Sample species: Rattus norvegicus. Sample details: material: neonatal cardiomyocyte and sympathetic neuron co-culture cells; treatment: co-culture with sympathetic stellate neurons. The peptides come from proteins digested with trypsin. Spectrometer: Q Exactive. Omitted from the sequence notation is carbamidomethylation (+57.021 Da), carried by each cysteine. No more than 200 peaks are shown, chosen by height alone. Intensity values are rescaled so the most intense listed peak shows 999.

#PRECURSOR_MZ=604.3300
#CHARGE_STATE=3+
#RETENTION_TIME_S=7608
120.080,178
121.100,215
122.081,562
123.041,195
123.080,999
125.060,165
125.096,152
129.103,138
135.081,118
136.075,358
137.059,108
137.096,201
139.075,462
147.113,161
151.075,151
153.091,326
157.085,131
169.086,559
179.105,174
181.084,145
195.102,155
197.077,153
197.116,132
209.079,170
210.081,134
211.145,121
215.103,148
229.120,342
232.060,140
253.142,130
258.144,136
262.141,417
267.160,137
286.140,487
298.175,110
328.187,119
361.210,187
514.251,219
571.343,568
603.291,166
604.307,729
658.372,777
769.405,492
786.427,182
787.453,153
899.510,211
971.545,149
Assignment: DGLLDVVEALQSPLVDK, probability 0.99
PTMs: none | Elemental formula: C80H135N19O28 | Error: -2.3 ppm | Cleavages seen: 9 of 16 | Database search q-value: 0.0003 | Taxon: Rattus norvegicus
Marked peaks: y6 at 658.372; y5 at 571.343; y7-17 at 769.405; b3 at 286.140; y2 at 262.141; b5 at 514.251; y8 at 899.510; y3 at 361.210; y7 at 786.427; y1 at 147.113; y1-18 at 129.103; a3 at 258.144; internal-LDV at 328.187; internal-SPL at 298.175